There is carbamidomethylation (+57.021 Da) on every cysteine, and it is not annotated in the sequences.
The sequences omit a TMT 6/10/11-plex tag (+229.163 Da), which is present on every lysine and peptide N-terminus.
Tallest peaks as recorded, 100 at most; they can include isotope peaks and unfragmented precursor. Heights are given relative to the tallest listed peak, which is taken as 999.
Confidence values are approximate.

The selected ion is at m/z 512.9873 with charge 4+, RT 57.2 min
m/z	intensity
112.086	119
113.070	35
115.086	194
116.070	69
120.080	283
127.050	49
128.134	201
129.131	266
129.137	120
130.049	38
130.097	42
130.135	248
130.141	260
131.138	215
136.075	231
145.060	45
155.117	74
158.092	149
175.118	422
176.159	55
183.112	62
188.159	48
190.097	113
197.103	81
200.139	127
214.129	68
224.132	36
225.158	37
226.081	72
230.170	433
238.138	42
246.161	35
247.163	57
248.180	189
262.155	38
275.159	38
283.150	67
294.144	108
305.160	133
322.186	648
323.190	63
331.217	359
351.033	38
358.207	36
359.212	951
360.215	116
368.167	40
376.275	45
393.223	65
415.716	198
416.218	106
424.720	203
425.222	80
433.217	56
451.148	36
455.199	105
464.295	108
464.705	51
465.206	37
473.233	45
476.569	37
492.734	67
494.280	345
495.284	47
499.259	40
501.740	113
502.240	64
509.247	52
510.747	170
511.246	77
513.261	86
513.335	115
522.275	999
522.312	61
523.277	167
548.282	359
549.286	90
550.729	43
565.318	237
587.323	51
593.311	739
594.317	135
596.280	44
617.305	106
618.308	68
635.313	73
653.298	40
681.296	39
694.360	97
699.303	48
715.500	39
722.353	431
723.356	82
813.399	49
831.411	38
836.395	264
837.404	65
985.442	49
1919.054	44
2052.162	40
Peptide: EYAENIGDGRS(ph)PEFR (0.99)
Chemical formula: C82[13C]4H131N23[15N]O32P; Calculated monoisotopic mass: 2047.9203 Da; From protein: Beta-catenin-like protein 1 (CTNNBL1, Q8WYA6); Location: 535-549; Neutral mass: 2047.920 Da; Order not shown by the fragments: G7-D8, G9-S11, P12-E13
Peaks accounted for:
| m/z | ion |
|---|---|
| 175.118 | y1 |
| 322.186 | y2 |
| 548.282 | y4 |
| 464.705 | y7^2+ |
| 550.729 | y9^2+ |
| 359.212 | b1 |
| 522.275 | b2 |
| 593.311 | b3 |
| 722.353 | b4 |
| 836.395 | b5 |
| 158.092 | y1-17 |
| 305.160 | y2-17 |
| 433.217 | y3-18 |
| 617.305 | y5-98 |
| 415.716 | y7-98^2+ |
| 473.233 | y8-98^2+ |
| 501.740 | y9-98^2+ |
| 331.217 | a1 |
| 494.280 | a2 |
| 565.318 | a3 |
| 694.360 | a4 |
| 214.129 | GR internal |
| 112.086 | imm(R-17) |
| 120.080 | imm(F) |
| 136.075 | imm(Y) |
| 230.170 | cleaved tag |
| 128.134 | tag reporter |
| 129.131 | tag reporter |
| 129.137 | tag reporter |
| 130.135 | tag reporter |
| 130.141 | tag reporter |
| 131.138 | tag reporter |
| 323.190 | y2 isotope |
| 360.215 | b1 isotope |
| 416.218 | y7-98^2+ isotope |
| 465.206 | y7^2+ isotope |
| 495.284 | a2 isotope |
| 502.240 | y9-98^2+ isotope |
| 523.277 | b2 isotope |
| 549.286 | y4 isotope |
| 594.317 | b3 isotope |
| 618.308 | y5-98 isotope |
| 723.356 | b4 isotope |
| 837.404 | b5 isotope |

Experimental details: The sample under study is from Homo sapiens. Sample conditions: strain: KKU-100; material: biliary tract cancer cells; extract: IMAC phosphopeptide enrichment. Digested with trypsin. Instrument | Q Exactive.